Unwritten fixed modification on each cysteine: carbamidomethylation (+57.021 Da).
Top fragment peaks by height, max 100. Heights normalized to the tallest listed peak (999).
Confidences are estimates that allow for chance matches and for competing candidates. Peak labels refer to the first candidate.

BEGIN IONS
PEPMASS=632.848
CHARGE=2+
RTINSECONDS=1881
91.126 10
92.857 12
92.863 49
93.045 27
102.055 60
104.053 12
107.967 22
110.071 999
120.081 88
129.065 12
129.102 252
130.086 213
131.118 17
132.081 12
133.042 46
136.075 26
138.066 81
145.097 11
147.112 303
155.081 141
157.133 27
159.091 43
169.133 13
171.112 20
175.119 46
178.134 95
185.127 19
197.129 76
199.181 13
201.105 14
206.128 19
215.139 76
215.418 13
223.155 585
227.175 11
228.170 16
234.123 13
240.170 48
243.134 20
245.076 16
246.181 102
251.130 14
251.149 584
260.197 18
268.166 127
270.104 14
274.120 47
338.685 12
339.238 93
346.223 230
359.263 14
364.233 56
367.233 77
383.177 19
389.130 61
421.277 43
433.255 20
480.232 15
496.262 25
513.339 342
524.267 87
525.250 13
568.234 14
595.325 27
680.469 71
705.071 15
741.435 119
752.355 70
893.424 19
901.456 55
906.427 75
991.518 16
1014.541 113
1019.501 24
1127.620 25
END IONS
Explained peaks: 147.112 y1+, 246.181 y2+, 359.263 y3+, 513.339 y5+, 741.435 y7+, 901.456 y8+, 1014.541 y9+, 1127.620 y10+, 251.149 b2+, 364.233 b3+, 524.267 b4+, 752.355 b6+, 906.427 b8+, 1019.501 b9+, 129.102 y1-H2O+, 130.086 y1-NH3+, 228.170 y2-H2O+, 346.223 b3-H2O+, 223.155 a2+, 991.518 a9+, 155.081 int(PG), 171.112 int(GL), 199.181 int(LL-CO), 227.175 int(LL), 268.166 int(PGL), 274.120 int(LC), 367.233 int(PGLV), 389.130 int(CPM), 595.325 int(PMPGLV), 104.053 imm. M, 110.071 imm. H, 133.042 imm. C(cam)
Match: HLLCPMPGLVK
P(correct): 99%
Mods: only the fixed ones | Theoretical neutral mass: 1263.6832 Da | Explained intensity: 78% | Bond coverage: 8 of 10 | Observed mass: 1263.681 Da

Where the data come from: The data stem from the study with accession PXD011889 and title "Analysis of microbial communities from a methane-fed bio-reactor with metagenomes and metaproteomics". Sample details: organism: bioreactor microbial community (Methylocystis, Pseudoxanthomonas, Meiothermus); treatment: methane with selenate as electron acceptor. Protease used: trypsin. MS2 spectra: HCD, acquired on Q Exactive Plus.